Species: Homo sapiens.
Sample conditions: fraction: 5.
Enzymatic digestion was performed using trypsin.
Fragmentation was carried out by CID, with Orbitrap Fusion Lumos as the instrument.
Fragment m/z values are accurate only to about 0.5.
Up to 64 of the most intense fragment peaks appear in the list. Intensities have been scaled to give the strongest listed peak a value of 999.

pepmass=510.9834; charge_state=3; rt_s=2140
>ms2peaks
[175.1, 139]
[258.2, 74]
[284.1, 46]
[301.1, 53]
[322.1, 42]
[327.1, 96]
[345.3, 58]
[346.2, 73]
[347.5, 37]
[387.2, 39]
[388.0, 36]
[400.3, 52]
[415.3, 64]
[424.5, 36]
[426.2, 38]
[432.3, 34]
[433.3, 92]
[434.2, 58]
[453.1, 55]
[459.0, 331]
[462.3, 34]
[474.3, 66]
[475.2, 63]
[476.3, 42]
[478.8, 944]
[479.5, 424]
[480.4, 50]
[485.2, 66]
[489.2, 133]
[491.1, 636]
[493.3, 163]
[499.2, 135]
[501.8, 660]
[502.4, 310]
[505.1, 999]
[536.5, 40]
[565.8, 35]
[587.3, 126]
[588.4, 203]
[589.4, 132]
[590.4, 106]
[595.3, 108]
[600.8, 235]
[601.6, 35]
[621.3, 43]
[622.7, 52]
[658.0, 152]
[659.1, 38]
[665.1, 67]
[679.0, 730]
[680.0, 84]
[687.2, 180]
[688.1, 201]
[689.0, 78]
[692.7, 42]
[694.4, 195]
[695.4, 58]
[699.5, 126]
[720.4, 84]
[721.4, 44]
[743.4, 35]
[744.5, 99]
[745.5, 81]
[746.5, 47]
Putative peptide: [TMT6plex]-LK[TMT6plex]EEIERR
How sure: very strong, 99%
Modifications: a TMT 6/10/11-plex tag on the N-terminus and a TMT 6/10/11-plex tag on K2 | Formula: C61[13C]8H121N17[15N]2O19 | Precursor error: -0.8 ppm | Backbone bonds with an ion: 4 of 7 | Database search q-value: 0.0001 | From protein: Caldesmon (CALD1, Q05682) | Position in protein: 604-611 | Taxon: Homo sapiens | Measured neutral mass: 1529.928 Da | Order not fixed by the main ion series: K2-I5
Interpreted peaks: 175.1 -> y1 | 505.1 -> p-H2O^3 | 536.5 -> b5^2 | 595.3 -> y7^2 | 600.8 -> b6^2 | 679.0 -> b7^2